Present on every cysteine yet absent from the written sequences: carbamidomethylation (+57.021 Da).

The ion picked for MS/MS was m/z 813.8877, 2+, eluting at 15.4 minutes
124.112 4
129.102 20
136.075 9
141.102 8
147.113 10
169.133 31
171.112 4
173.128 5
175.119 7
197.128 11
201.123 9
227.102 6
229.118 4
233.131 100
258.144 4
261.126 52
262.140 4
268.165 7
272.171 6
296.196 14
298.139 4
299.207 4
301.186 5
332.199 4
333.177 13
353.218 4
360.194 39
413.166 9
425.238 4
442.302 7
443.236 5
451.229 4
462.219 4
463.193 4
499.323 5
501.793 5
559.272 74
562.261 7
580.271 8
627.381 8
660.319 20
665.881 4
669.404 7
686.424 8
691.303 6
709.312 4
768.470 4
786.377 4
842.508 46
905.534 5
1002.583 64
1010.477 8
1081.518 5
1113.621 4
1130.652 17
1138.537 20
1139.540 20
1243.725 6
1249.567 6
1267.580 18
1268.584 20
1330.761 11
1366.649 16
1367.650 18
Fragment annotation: [(147.11, "y1 +K"), (262.14, "y2 +D"), (333.18, "y3 +A"), (462.22, "y4 +E"), (559.27, "y5 +P"), (660.32, "y6 +T"), (1010.48, "y10"), (1081.52, "y11 +A"), (1138.54, "y12 +G"), (1267.58, "y13 +E"), (1366.65, "y14 +V"), (261.13, "b2 +M(+15.99)I"), (360.19, "b3 +V"), (129.10, "y1-H2O"), (1249.57, "y13-H2O"), (197.13, "b2-CH4SO"), (296.20, "b3-CH4SO"), (425.24, "b4-CH4SO"), (233.13, "a2"), (332.20, "a3"), (173.13, "int(VT-CO)"), (201.12, "int(VT)"), (227.10, "int(PE)"), (229.12, "int(VE)"), (298.14, "int(PEA)"), (413.17, "int(PEAD)"), (1139.54, "y12 isotope"), (1268.58, "y13 isotope"), (1367.65, "y14 isotope")]
Plausible peptides:
  M(+15.99)IVEGAN(-17.03)GPVTPEADK: 0.70

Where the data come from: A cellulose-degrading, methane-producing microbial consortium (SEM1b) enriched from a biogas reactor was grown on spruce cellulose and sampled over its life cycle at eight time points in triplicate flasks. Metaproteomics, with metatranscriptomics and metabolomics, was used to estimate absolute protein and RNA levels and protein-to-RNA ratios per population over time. Sample details: organism: SEM1b microbial consortium (Ruminiclostridium thermocellum, Coprothermobacter proteolyticus, Methanothermobacter thermautotrophicus and others); material: cells from culture; medium: spruce cellulose medium; time: 13 h. Protease for the digest: trypsin. Fragmentation: HCD; instrument: Q Exactive.